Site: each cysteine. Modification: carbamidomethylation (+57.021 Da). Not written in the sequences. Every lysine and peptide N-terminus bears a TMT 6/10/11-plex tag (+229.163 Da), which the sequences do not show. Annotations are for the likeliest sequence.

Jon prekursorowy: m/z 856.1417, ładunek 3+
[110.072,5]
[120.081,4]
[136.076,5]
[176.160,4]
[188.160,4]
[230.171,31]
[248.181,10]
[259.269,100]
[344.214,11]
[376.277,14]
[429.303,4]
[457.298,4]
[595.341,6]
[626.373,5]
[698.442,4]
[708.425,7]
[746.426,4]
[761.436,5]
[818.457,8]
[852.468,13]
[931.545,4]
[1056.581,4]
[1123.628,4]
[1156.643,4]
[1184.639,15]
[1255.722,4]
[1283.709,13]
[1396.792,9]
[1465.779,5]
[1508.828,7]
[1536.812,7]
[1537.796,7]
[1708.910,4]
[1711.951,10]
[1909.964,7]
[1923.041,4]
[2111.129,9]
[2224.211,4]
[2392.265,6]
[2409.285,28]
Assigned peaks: 376.277 [y1 +K]; 761.436 [y6]; 818.457 [y7 +G]; 931.545 [y8 +I]; 344.214 [b1 +N]; 457.298 [b2 +I]; 746.426 [b5 +STT]; 1465.779 [b12]; 1536.812 [b13 +A]; 429.303 [a2]; 1283.709 [precursor^2]; 230.171 [whole tag]
Top hit: NISTTIAEGEVVAVIGPSGSGK with a sodium ion in place of a proton (+21.982 Da) (unlocalised)
Posterior probability: 40%
Measured neutral mass: 2565.403 Da

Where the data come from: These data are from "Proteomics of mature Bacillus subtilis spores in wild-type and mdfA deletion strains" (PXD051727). Taxon: Bacillus subtilis PY79. Sample details: strain: PY79; material: mature spores; extract: high pH reversed-phase peptide fraction; fraction: 4. The peptides result from digestion with trypsin. The data come from Orbitrap Fusion.